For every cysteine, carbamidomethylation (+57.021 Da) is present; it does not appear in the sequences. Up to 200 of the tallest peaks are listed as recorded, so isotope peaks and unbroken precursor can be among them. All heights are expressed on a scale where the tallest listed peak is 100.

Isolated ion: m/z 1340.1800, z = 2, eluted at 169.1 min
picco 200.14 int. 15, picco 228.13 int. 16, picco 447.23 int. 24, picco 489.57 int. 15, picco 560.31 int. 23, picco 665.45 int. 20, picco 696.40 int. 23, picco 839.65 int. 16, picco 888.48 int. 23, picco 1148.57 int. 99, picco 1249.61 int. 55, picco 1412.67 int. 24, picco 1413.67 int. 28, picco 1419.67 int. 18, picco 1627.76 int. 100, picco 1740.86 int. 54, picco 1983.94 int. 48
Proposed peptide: NILQNIGWISQYTPYQAEISQGR
Probability correct: 0.90
Other candidates: -
PTMs: none | Bond coverage: 9 of 22 | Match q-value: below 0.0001 | Source protein: Glycine cleavage system P protein (gldc-1, Q21962) | Precursor neutral mass: 2678.345 Da | Stretches of unproven order: N1-I2, L3-I6, G7-W8, S10-Q11, P14-E18, S20-R23
Ions assigned: 200.14 [a2]; 228.13 [b2]; 447.23 [y4]; 560.31 [y5]; 696.40 [b6]; 1148.57 [y10]; 1249.61 [y11]; 1412.67 [y12]; 1413.67 [y12 isotope]; 1627.76 [y14]; 1740.86 [y15]; 1983.94 [y17]

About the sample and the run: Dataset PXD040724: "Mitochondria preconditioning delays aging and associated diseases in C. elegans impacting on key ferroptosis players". The sample was sourced from Caenorhabditis elegans. Sample details: material: whole worms; extract: tryptic digest of worm lysate. Digest: trypsin. Spectra were acquired on Q Exactive.